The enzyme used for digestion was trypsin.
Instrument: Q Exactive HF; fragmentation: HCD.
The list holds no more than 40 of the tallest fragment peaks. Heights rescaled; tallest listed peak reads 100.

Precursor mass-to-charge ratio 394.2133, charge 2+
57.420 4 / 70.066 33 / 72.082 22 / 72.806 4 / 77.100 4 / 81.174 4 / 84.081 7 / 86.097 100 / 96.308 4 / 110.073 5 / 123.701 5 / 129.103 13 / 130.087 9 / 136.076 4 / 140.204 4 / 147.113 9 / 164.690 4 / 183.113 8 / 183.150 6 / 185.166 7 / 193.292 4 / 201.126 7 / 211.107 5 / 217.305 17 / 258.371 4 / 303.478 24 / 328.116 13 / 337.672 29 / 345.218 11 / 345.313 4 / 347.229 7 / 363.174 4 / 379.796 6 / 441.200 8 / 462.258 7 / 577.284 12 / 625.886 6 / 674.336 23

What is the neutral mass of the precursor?
In daltons, 786.412, from (m/z − 1.00728) × 2.

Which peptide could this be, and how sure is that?
* LPDDLSK 99%

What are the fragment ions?
immonium P at 70.066, immonium K-NH3 at 84.081, immonium L/I at 86.097, y1-H2O at 129.103, y1-NH3 at 130.087, y1 at 147.113, a2 at 183.150, int(PDD) at 328.116, y6++ at 337.672, y3 at 347.229, b4 at 441.200, y4 at 462.258, y5 at 577.284, y6 at 674.336

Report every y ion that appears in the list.
y1, y3, y4, y5 and y6.

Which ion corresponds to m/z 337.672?
The peak at m/z 337.672 is the ion y6++, which here means the last 6 residues (PDDLSK), charge 2+.

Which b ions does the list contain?
b4.